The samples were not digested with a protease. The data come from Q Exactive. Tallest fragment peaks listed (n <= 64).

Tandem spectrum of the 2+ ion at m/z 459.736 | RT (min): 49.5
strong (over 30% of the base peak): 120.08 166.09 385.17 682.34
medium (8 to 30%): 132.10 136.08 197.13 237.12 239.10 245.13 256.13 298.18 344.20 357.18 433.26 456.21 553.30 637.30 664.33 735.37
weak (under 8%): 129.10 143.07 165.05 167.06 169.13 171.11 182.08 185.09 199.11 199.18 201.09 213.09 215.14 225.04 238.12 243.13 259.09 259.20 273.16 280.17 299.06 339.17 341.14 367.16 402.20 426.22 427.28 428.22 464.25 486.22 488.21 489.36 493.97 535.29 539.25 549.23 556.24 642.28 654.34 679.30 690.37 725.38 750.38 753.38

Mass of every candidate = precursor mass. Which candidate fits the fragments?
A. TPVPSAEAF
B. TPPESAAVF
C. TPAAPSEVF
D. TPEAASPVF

Result: A, TPVPSAEAF.

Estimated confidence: near certain
Fragment ions:
166.09,y1+
385.17,PSAE internal
682.34,b7+
237.12,y2+
456.21,PSAEA internal
298.18,b3+
553.30,b6+
664.33,b7-H2O+
256.13,PSA internal
735.37,b8-H2O+
535.29,b6-H2O+
199.11,b2+
464.25,b5-H2O+
753.38,b8+
238.12,PSA-H2O internal
280.17,b3-H2O+
725.38,a8+
171.11,a2+